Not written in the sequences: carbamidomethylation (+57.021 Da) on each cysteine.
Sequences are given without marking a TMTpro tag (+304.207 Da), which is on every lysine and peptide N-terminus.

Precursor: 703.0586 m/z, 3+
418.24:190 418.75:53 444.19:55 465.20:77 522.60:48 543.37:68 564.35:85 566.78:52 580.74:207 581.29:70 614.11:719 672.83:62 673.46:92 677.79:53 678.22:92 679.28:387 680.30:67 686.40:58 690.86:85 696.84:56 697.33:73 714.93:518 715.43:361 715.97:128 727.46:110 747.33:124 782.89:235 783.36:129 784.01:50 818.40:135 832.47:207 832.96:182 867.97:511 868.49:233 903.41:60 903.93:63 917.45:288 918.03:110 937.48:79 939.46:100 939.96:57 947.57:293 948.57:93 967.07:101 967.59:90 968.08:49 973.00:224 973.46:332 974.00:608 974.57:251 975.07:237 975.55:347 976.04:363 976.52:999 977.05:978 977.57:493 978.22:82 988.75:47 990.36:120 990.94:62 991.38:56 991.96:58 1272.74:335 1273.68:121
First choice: CVDRPVEGYLAVAVVR
Reliability: 99%
Alternatives: none
Modified residues: only the fixed ones
Calculated monoisotopic mass: 2106.1580 Da
Precursor error: -1.9 ppm
Share of listed intensity explained: 40%
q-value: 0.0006
Neutral mass: 2106.154 Da
Fragment matches: 418.24 b4^2, 444.19 y4, 465.20 b1, 543.37 y5, 564.35 b2, 580.74 b7^2, 614.11 y6, 679.28 b3, 680.30 b3 13C, 690.86 b9^2, 697.33 parent-H2O^3, 714.93 y13^2, 727.46 y7, 747.33 b10^2, 782.89 b11^2, 818.40 b4-NH3, 832.47 b12^2, 867.97 b13^2, 917.45 b14^2, 947.57 y9, 948.57 y9 13C, 967.07 b15^2, 1272.74 y12, 1273.68 y12 13C

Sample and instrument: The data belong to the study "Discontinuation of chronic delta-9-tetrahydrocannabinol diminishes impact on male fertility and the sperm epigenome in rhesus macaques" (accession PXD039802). Sample source (organism): Macaca mulatta. Conditions of this sample: run type: fraction series; material: seminal fluid; mixed conditions: pre-THC, moderate THC, heavy THC and post-discontinuation samples plus pooled reference. Protein cleavage by trypsin. Instrument = Orbitrap Fusion. Expect fragment mass errors of up to 0.5 m/z.